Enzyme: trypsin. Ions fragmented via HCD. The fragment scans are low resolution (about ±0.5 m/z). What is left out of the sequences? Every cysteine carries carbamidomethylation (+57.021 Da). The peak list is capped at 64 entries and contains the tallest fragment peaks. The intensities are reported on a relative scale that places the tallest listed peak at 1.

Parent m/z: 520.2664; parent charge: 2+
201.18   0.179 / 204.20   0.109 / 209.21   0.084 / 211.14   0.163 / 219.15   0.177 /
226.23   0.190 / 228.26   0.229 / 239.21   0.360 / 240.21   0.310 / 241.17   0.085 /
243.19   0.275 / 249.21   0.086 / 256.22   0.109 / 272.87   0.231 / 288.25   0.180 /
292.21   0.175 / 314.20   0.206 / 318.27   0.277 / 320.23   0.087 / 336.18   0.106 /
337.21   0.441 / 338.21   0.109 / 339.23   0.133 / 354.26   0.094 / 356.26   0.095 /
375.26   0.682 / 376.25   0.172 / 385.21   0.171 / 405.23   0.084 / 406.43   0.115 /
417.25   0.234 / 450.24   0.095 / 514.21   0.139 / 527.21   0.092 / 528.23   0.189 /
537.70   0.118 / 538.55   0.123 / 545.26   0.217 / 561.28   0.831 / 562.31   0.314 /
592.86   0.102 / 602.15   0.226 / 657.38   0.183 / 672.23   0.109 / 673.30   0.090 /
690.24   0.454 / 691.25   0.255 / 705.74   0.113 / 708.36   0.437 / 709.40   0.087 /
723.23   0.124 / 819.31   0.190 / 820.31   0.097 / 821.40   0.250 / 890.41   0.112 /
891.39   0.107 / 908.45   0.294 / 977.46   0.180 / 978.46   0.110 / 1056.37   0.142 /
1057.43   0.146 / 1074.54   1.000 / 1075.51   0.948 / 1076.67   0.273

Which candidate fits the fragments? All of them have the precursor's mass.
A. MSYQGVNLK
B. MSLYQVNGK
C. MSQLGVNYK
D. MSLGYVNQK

It's B: MSLYQVNGK. Matching b and y ions: 3 for A, 11 for B, 3 for C and 5 for D.

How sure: very strong, 99%
Annotated peaks: 204.20: y2, 209.21: y4++, 219.15: b2, 314.20: b3-H2O, 318.27: y3, 417.25: y4, 528.23: y5-NH3, 545.26: y5, 708.36: y6, 709.40: y6 isotope, 819.31: b7-NH3, 820.31: b7-NH3 isotope, 821.40: y7, 890.41: y8-H2O, 908.45: y8